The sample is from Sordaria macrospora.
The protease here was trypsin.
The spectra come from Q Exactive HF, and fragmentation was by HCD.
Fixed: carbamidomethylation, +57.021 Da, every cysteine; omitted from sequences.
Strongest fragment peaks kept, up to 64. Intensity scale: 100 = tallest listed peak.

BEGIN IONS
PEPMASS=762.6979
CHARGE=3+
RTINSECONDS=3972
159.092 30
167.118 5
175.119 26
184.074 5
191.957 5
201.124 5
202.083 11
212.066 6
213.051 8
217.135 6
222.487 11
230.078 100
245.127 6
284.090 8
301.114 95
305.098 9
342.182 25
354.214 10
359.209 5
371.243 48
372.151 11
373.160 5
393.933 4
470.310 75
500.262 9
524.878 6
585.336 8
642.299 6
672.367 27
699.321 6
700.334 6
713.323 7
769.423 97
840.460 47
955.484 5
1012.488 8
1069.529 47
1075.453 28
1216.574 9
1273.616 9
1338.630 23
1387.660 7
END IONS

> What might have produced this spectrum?
#1 NDAAPPFWNGFGGDAPSDVPVR, 0.90

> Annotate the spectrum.
230.078  b2+
769.423  y7+
301.114  b3+
470.310  y4+
371.243  y3+
1069.529  y11+
840.460  y8+
159.092  Imm-W
672.367  y6+
175.119  y1+
342.182  int PPF
372.151  b4+
202.083  a2+
354.214  y3-NH3+
1273.616  y13+
213.051  b2-NH3+
284.090  b3-NH3+
585.336  y5+
1387.660  y14+
713.323  b7+
217.135  int PF-CO
245.127  int PF
642.299  int PPFWN
699.321  int PPFWNG
212.066  b2-H2O+
955.484  y9+

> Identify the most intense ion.
Identity of m/z 230.078: b2+ - the first 2 residues (ND), charge 1+.

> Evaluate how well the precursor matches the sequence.
The mass error is +9.5 ppm, as the calculated m/z is 762.6907.